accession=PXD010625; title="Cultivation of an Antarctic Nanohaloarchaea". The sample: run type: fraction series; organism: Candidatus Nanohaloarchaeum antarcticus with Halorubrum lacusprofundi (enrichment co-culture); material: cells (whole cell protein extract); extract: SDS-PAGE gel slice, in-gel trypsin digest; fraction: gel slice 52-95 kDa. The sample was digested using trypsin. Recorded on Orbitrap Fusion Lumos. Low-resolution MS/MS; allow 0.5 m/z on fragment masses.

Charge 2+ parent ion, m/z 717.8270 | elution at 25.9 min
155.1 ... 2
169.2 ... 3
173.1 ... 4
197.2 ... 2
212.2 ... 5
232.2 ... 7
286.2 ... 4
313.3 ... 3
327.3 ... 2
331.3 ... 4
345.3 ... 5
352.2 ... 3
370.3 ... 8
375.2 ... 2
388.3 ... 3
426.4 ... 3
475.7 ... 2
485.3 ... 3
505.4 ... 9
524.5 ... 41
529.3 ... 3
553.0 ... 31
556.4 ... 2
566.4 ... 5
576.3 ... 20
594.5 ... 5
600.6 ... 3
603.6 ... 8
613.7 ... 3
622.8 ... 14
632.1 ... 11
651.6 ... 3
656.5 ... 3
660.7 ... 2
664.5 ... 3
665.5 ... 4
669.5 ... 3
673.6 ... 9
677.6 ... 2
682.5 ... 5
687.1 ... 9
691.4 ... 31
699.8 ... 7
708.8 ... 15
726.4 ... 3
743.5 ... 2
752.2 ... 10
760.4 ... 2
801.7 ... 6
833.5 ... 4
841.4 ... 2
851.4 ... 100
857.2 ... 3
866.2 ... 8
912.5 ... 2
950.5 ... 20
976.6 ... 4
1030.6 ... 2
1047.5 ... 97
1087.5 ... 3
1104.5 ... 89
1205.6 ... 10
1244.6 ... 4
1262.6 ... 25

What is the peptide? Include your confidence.
ATGTGPVC(cam)DAC(cam)LGR
Est. probability: 99%

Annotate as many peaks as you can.
y2 at 232.2, y3 at 345.3, y4 at 505.4, y5 at 576.3, y6 at 691.4, y7 at 851.4, y7²⁺ at 426.4, y8 at 950.5, y9 at 1047.5, y9²⁺ at 524.5, y10 at 1104.5, y10²⁺ at 553.0, y11 at 1205.6, y11²⁺ at 603.6, y12 at 1262.6, y12²⁺ at 632.1, y13²⁺ at 682.5, b2 at 173.1, b4 at 331.3, b5 at 388.3, b6 at 485.3, y3-H2O at 327.3, y7-H2O at 833.5, y9-NH3 at 1030.6, y10-NH3 at 1087.5, y12-H2O at 1244.6, y12-H2O²⁺ at 622.8, y13-H2O²⁺ at 673.6, b2-H2O at 155.1, b3-H2O at 212.2, b4-H2O at 313.3, b5-H2O at 370.3, b7-H2O at 566.4, b8-H2O at 726.4, b9-H2O at 841.4, b10-H2O at 912.5, a7 at 556.4, prec-H2O²⁺ at 708.8

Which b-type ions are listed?
b2, b4, b5 and b6.

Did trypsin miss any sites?
No.

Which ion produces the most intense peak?
Assignment for m/z 851.4: y7, i.e. the last 7 residues (CDACLGR), charge 1+.

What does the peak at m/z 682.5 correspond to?
The ion at m/z 682.5 is y13²⁺, corresponding to the last 13 residues (TGTGPVCDACLGR), charge 2+.